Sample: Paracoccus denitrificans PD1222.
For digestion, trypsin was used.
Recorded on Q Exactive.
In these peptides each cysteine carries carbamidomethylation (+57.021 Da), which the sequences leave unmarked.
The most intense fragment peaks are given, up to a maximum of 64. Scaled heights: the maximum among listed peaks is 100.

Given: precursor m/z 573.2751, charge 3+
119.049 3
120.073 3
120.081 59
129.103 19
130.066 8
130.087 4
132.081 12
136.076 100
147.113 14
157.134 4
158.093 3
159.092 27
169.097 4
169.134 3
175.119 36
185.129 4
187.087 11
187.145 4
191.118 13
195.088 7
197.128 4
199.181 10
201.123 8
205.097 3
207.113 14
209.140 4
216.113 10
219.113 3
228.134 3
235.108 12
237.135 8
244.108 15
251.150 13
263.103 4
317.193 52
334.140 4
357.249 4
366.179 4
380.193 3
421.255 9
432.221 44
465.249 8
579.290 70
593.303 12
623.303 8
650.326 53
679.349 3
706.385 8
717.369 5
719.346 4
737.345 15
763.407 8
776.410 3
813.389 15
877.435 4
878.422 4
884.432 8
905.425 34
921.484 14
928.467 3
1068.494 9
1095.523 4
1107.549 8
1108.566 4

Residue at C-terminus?
It is arginine (R).

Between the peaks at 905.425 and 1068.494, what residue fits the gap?
The observed gap, 163.069, agrees with the residue mass of tyrosine (Y), 163.063.

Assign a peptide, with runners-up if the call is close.
GWELHGGPAYAFDAAR (prob. 99%)

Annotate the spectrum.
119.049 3 n/a
120.073 3 n/a
120.081 59 imm(F)
129.103 19 n/a
130.066 8 n/a
130.087 4 n/a
132.081 12 n/a
136.076 100 imm(Y)
147.113 14 n/a
157.134 4 n/a
158.093 3 y1-NH3
159.092 27 imm(W)
169.097 4 PA internal
169.134 3 n/a
175.119 36 y1
185.129 4 n/a
187.087 11 n/a
187.145 4 n/a
191.118 13 AF-CO internal
195.088 7 HG internal
197.128 4 n/a
199.181 10 n/a
201.123 8 n/a
205.097 3 n/a
207.113 14 AY-CO internal
209.140 4 n/a
216.113 10 a2
219.113 3 AF internal
228.134 3 n/a
235.108 12 AY internal
237.135 8 n/a
244.108 15 b2
251.150 13 LH internal
263.103 4 FD internal
317.193 52 y3
334.140 4 AFD internal
357.249 4 n/a
366.179 4 n/a
380.193 3 ELH internal
421.255 9 n/a
432.221 44 y4
465.249 8 n/a
579.290 70 y5
593.303 12 n/a
623.303 8 n/a
650.326 53 y6
679.349 3 n/a
706.385 8 n/a
717.369 5 n/a
719.346 4 n/a
737.345 15 n/a
763.407 8 n/a
776.410 3 n/a
813.389 15 y7
877.435 4 a9
878.422 4 n/a
884.432 8 y8
905.425 34 b9
921.484 14 n/a
928.467 3 n/a
1068.494 9 b10
1095.523 4 y11
1107.549 8 n/a
1108.566 4 n/a

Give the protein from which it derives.
DUF1737 domain-containing protein (Pden_0565, A1AZI3), residues 27 to 42.